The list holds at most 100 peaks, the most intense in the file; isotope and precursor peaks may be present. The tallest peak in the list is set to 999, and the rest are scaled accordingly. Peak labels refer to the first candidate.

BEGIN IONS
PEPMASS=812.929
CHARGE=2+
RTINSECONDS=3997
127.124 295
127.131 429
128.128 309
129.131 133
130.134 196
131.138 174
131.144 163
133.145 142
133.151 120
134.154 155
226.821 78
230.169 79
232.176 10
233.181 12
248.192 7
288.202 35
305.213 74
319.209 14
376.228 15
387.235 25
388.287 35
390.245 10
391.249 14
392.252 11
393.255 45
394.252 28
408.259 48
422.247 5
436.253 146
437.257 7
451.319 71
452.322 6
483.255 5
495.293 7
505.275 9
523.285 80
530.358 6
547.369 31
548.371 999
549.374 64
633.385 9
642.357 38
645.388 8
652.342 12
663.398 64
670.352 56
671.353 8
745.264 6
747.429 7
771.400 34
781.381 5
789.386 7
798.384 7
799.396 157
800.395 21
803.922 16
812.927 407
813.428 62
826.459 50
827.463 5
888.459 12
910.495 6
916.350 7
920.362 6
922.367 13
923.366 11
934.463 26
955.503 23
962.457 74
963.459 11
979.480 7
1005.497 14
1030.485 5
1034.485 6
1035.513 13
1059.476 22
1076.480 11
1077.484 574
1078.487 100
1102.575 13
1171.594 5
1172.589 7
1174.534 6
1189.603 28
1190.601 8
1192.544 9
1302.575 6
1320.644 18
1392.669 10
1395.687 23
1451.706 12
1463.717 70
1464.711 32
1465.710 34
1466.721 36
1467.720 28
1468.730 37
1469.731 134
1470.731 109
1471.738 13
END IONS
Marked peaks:
451.32	y1
548.37	y2
663.40	y3
826.46	y4
955.50	y5
1102.58	y6
1189.60	y7
436.25	b1
523.29	b2
670.35	b3
799.40	b4
962.46	b5
1077.48	b6
1174.53	b7
530.36	y2-18
645.39	y3-18
1171.59	y7-18
505.28	b2-18
652.34	b3-18
781.38	b4-18
1059.48	b6-18
408.26	a1
495.29	a2
642.36	a3
771.40	a4
934.46	a5
803.92	prec-18(2+)
812.93	prec(2+)
305.21	cleaved tag
127.12	reporter
127.13	reporter
128.13	reporter
129.13	reporter
130.13	reporter
131.14	reporter
131.14	reporter
133.15	reporter
133.15	reporter
134.15	reporter
437.26	b1+i
452.32	y1+i
549.37	y2+i
671.35	b3+i
800.40	b4+i
813.43	prec(2+)+i
827.46	y4+i
963.46	b5+i
1078.49	b6+i
1190.60	y7+i
Candidate: (tmtpro)-MSFEYDPK(tmtpro) [confident]
Formula: C62[13C]14H115N11[15N]4O21S
Theoretical neutral mass: 1623.8464 Da
Bonds covered: 7 of 7
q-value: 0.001
Organism: Bdellovibrio bacteriovorus
Neutral mass: 1623.843 Da
Another precursor seems to contribute: (tmtpro)-TNLNYQQTHFVMSAPDIR/3 at m/z 813.75, with y2 288.20, b3 633.39, b4 747.43, y7 789.39, y8 888.46, b5 910.50, y10 1172.59

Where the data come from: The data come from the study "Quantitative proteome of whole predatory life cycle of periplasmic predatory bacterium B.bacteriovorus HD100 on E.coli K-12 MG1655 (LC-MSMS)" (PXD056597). Derived from Bdellovibrio bacteriovorus HD100. Sample details: strain: HD100 and K-12 MG1655; material: cell pellet; genotype: wild type; medium: Ca/HEPES buffer. Protease for the digest: trypsin. Recorded on Orbitrap Fusion Lumos.